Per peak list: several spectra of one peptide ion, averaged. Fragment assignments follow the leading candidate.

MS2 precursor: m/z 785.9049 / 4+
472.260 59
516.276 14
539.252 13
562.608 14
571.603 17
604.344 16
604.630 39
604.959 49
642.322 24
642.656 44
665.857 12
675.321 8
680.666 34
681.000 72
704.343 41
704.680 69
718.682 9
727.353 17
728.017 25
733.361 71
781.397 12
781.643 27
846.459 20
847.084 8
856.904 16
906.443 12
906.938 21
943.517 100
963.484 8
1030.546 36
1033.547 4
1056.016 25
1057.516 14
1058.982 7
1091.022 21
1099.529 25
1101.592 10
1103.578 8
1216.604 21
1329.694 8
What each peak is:
| m/z | ion |
|---|---|
| 604.34 | y5+ |
| 846.46 | y7+ |
| 943.52 | y8+ |
| 472.26 | y8++ |
| 1030.55 | y9+ |
| 1101.59 | y10+ |
| 1216.60 | y11+ |
| 1329.69 | y12+ |
| 963.48 | y26+++ |
| 856.90 | b15++ |
| 571.60 | b15+++ |
| 906.44 | b16++ |
| 604.63 | b16+++ |
| 642.32 | b17+++ |
| 680.67 | b18+++ |
| 1056.02 | b19++ |
| 704.34 | b19+++ |
| 1099.53 | b20++ |
| 733.36 | b20+++ |
| 1091.02 | b20-NH3++ |
| 781.40 | p-H2O++++ |
| 781.64 | p-NH3++++ |
| 604.96 | b16+++ M+1 |
| 642.66 | b17+++ M+1 |
| 681.00 | b18+++ M+1 |
| 704.68 | b19+++ M+1 |
| 906.94 | b16++ M+1 |
Peptide: HDLNMVVDNRPHQGVVLDASPLEMVNIK
P(correct): 90%
Mods: none
Chemical formula: C135H222N40O42S2
Calculated monoisotopic mass: 3139.5907 Da
Intensity explained: 86%
Cleavages seen: 9 of 27
Order not shown by the fragments: H1-D2, L3-V15, L22-E23, M24-K28

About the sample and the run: Taxon: Zea mays. These are CID spectra.